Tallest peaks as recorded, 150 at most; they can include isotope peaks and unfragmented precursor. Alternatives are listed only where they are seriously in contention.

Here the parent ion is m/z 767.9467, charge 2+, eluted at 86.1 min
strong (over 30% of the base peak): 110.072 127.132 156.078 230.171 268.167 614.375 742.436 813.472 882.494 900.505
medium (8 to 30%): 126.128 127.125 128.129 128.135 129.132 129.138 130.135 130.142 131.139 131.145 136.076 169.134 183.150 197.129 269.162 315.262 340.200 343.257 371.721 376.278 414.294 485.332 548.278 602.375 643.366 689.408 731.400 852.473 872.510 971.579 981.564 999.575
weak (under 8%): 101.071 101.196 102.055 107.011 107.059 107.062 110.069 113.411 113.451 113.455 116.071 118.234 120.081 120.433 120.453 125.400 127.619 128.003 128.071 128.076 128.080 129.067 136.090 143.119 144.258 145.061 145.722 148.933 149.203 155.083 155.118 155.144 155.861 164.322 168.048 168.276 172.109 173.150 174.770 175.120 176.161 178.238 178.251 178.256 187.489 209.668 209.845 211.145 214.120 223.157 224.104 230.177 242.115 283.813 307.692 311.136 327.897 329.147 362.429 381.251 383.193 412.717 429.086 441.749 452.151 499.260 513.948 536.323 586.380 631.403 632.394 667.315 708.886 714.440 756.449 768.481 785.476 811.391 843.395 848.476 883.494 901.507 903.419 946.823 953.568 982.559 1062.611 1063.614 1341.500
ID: [+229.1629]-LAAEQASVPVALH [0.99]
Modifications: a TMT 6/10/11-plex tag on the N-terminus
Formula: C66[13C]4H116N17[15N]O20
Mass error: +4.6 ppm
Explained intensity: 71%
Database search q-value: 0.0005
From protein: Fructose-1,6-bisphosphate aldolase, class II (Dhaf_4839, B8FZ82)
Organism: Desulfitobacterium hafniense
Neutral mass: 1533.879 Da
Peptide ends: one end was not made by the enzyme
Interpreted peaks: 101.071 is imm. Q | 102.055 is imm. E | 110.072 is imm. H | 126.128 is reporter | 127.125 is reporter | 127.132 is reporter | 128.129 is reporter | 128.135 is reporter | 129.132 is reporter | 129.138 is reporter | 130.135 is reporter | 130.142 is reporter | 131.139 is reporter | 131.145 is reporter | 156.078 is y1 | 169.134 is internal-VP-CO | 197.129 is internal-VP | 230.171 is whole tag | 268.167 is internal-PVA | 269.162 is y2 | 311.136 is internal-AEQ-H2O | 315.262 is a1 | 329.147 is internal-AEQ | 340.200 is y3 | 343.257 is b1 | 381.251 is internal-PVAL | 414.294 is b2 | 485.332 is b3 | 536.323 is y5 | 586.380 is a4 | 614.375 is b4 | 714.440 is a5 | 742.436 is b5 | 785.476 is a6 | 813.472 is b6 | 872.510 is a7 | 882.494 is b7-H2O | 883.494 is b7-H2O isotope | 900.505 is b7 | 901.507 is b7 isotope | 971.579 is a8 | 981.564 is b8-H2O | 982.559 is b8-H2O isotope | 999.575 is b8

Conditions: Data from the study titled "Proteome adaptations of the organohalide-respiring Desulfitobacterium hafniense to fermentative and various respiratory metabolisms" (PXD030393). The material is from Desulfitobacterium hafniense DCB-2. Experimental condition: strain: DCB-2; material: cells; extract: OFF-Gel peptide fraction; fraction: 05. Cleavage enzyme: trypsin. Instrument and fragmentation method: Orbitrap Fusion Lumos, HCD.